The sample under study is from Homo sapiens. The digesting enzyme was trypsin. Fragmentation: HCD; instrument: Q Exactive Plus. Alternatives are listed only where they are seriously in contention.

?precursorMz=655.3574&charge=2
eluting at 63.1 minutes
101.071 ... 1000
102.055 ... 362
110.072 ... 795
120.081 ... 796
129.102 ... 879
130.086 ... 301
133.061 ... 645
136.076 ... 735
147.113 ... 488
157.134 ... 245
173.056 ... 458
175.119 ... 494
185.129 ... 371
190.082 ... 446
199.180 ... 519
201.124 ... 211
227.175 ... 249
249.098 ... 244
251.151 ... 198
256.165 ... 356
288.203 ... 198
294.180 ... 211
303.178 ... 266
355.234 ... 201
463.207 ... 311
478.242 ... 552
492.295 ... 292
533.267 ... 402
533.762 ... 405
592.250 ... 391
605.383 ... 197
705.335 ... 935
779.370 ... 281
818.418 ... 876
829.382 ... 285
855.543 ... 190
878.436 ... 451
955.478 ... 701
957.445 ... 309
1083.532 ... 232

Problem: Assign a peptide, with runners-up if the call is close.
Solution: LLQHLLEAC(cam)GR - 99%

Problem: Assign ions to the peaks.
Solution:
101.071,immonium Q
102.055,immonium E
110.072,immonium H
175.119,y1+
199.180,a2+
227.175,b2+
251.151,int. HL
355.234,b3+
463.207,y4+
478.242,y8++
492.295,b4+
533.267,y9-H2O++
533.762,y9-NH3++
592.250,y5+
605.383,b5+
705.335,y6+
818.418,y7+
955.478,y8+
1083.532,y9+